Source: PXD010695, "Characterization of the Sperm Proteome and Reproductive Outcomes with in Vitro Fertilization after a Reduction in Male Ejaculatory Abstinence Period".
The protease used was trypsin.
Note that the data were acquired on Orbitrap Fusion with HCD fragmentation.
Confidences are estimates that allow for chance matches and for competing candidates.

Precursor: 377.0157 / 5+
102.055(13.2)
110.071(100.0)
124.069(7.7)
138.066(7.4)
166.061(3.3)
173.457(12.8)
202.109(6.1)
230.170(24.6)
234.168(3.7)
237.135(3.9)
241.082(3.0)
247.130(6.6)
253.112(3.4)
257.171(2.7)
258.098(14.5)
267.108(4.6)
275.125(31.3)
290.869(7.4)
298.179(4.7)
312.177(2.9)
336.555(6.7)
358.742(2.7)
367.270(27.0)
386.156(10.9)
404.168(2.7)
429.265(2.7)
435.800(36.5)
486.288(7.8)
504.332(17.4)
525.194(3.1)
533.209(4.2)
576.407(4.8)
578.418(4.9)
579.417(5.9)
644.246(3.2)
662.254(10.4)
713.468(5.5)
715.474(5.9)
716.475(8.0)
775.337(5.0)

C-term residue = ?
K = lysine.

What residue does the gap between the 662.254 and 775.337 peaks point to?
A gap of 113.083 fits leucine or isoleucine (L/I), residue mass 113.084.

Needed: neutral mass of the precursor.
Neutral mass = 5 × (m/z − 1.00728) = 1880.042 Da.

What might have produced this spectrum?
HHEEEIVHHK[TMT6plex]K[TMT6plex]
Confidence: 99%

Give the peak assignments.
367.270  y2^2
435.800  y3^2
290.869  y3^3
504.332  y4^2
336.555  y4^3
275.125  b2
138.066  b2^2
404.168  b3
533.209  b4
267.108  b4^2
662.254  b5
775.337  b6
386.156  b3-H2O
644.246  b5-H2O
247.130  a2
237.135  internal VH
525.194  internal HEEE
102.055  imm E
110.071  imm H
230.170  whole tag

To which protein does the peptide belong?
ATPase inhibitor, mitochondrial (ATP5IF1, Q9UII2), residues 73 to 83.

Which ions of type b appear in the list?
b2, b3, b4, b5 and b6.